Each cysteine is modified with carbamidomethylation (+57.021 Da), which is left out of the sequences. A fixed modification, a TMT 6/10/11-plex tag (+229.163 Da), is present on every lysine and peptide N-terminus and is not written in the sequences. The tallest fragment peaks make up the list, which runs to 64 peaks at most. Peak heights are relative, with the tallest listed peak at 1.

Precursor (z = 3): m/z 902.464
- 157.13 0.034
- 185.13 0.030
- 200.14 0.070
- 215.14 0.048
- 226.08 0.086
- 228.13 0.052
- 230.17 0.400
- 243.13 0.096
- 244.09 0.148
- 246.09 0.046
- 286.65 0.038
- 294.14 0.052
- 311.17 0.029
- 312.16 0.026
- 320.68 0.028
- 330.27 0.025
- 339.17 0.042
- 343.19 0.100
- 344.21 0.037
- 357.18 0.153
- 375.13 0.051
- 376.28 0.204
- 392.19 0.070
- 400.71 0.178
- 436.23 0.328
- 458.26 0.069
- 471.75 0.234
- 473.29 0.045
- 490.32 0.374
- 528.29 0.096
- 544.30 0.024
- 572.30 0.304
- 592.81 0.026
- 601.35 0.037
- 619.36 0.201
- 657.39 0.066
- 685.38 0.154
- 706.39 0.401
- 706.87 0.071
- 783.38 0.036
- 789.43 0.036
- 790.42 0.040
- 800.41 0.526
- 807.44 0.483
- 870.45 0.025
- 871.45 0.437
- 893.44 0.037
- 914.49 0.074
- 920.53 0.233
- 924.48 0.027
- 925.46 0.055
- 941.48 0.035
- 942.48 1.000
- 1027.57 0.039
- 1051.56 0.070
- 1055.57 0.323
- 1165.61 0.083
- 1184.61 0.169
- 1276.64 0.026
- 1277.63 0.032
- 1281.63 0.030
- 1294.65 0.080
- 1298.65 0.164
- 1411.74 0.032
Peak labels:
376.28  y1 +K
490.32  y2 +N
619.36  y3 +E
706.39  y4 +S
807.44  y5 +T
920.53  y6 +L
1051.56  y7 +M
1165.61  y8 +N
1294.65  y9 +E
344.21  b1 +N
458.26  b2 +N
572.30  b3 +N
685.38  b4 +I
800.41  b5 +D
871.45  b6 +A
942.48  b7 +A
1055.57  b8 +I
1184.61  b9 +E
1298.65  b10 +N
1411.74  b11 +I
473.29  y2-NH3
601.35  y3-H2O
789.43  y5-H2O
790.42  y5-NH3
1276.64  y9-H2O
1277.63  y9-NH3
783.38  b5-NH3
924.48  b7-H2O
925.46  b7-NH3
1281.63  b10-NH3
544.30  a3
657.39  a4
914.49  a7
1027.57  a8
157.13  int. AI-CO
185.13  int. AI
200.14  int. NI-CO
215.14  int. LT
226.08  int. EN-H2O
228.13  int. NI
243.13  int. IE
244.09  int. EN
246.09  int. NM
339.17  int. IEN-H2O
357.18  int. IEN
375.13  int. ENM
230.17  whole tag
First choice: NNNIDAAIENIENMLTSENK
ID confidence: almost certain
Modified residues: only the fixed ones; Intensity explained: 84%; Backbone bonds with an ion: 19 of 19; Source protein: Leucine-rich PPR motif-containing protein, mitochondrial (LRPPRC, P42704); Residues: 1190-1209; Protein's organism: Homo sapiens; Observed mass: 2704.370 Da; Residues the ladder does not order: none

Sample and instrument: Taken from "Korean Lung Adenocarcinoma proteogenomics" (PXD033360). Organism: Homo sapiens. Experimental condition: material: lung tissue; clinical group: never-smoker lung adenocarcinoma without EGFR or ALK alteration; extract: tryptic peptides, high-pH reversed-phase fraction, global proteome; fraction: 10. For digestion, trypsin was used. Instrument: Q Exactive (fragmentation by HCD).